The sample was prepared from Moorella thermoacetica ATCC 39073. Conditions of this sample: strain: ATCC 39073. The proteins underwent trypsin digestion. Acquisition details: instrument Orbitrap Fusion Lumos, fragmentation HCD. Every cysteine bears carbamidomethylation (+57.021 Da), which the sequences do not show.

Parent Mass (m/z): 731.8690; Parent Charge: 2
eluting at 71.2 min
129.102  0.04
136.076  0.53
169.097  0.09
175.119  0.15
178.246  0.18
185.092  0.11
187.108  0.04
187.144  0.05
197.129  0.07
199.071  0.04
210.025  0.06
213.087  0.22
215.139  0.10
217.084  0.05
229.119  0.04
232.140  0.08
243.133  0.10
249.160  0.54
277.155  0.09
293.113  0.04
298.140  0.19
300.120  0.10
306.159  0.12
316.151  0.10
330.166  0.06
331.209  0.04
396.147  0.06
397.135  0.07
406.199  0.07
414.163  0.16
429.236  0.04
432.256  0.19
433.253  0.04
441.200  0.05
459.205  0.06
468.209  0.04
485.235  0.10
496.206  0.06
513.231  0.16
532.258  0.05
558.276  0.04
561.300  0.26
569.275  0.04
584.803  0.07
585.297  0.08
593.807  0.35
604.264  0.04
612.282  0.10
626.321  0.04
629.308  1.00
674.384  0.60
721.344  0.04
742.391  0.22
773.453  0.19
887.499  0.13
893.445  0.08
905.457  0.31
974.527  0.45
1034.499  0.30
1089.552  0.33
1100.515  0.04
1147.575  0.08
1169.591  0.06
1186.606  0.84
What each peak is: 136.076 (immonium Y), 169.097 (b2-H2O), 175.119 (y1), 187.108 (b2), 298.140 (b3-H2O), 306.159 (y2), 316.151 (b3), 330.166 (internal-SEI), 406.199 (internal-IEY), 429.236 (b4), 532.258 (y4), 558.276 (b5), 612.282 (y5-NH3), 629.308 (y5), 721.344 (b6), 742.391 (y6), 905.457 (y7), 1034.499 (y8), 1147.575 (y9)
Possible peptides: {"VSEIEYIPPEMR": "99%"}
Mods: none
Elemental formula: C65H103N15O21S
Error: +4.2 ppm
Explained intensity: 35%
Cleavages seen: 9 of 11
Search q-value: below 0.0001
Measured neutral mass: 1461.723 Da
Residues the ladder does not order: V1-S2, P9-E10
Probably co-isolated: YLPDSNVLETVGR/2 at m/z 731.88, with 232.140 (y2), 277.155 (b2), 331.209 (y3), 432.256 (y4), 561.300 (y5), 674.384 (y6), 773.453 (y7), 887.499 (y8), 974.527 (y9), 1089.552 (y10), 1186.606 (y11)